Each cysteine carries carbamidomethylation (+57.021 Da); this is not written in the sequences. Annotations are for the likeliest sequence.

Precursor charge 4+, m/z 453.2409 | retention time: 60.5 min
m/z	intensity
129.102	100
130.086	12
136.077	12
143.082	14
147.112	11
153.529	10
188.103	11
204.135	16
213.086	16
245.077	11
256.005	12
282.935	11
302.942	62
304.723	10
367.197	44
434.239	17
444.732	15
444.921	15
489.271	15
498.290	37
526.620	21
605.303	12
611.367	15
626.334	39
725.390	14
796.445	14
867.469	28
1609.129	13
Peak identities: 129.102 y1-H2O | 130.086 y1-NH3 | 136.077 imm(Y) | 143.082 int AA | 147.112 y1 | 188.103 a2 | 204.135 y2 | 245.077 int ED | 367.197 y3 | 434.239 y8^2 | 489.271 y13^3 | 498.290 y9^2 | 611.367 y11^2 | 626.334 y5 | 725.390 y6 | 796.445 y7 | 867.469 y8
Best candidate: NTEDEILKAAVMKYGK
Certainty: 0.99
Runners-up: n/a
PTMs: none; Formula: C79H132N20O26S; Error: +0.1 ppm; Share of listed intensity explained: 67%; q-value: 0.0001; Protein: Cell division cycle 5-like protein (CDC5L, Q99459); Precursor neutral mass: 1808.934 Da; Order taken from the database: N1-E3, D4-E5, M12-K13

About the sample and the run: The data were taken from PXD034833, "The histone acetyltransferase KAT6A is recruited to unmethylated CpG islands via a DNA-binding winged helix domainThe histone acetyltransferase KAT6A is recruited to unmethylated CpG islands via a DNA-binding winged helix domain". Organism: Homo sapiens. Recorded for this sample: strain: HEK293; material: cells; extract: FLAG immunoprecipitation. The digestion used trypsin. Peptides were fragmented with HCD and the spectra were recorded on Q Exactive HF.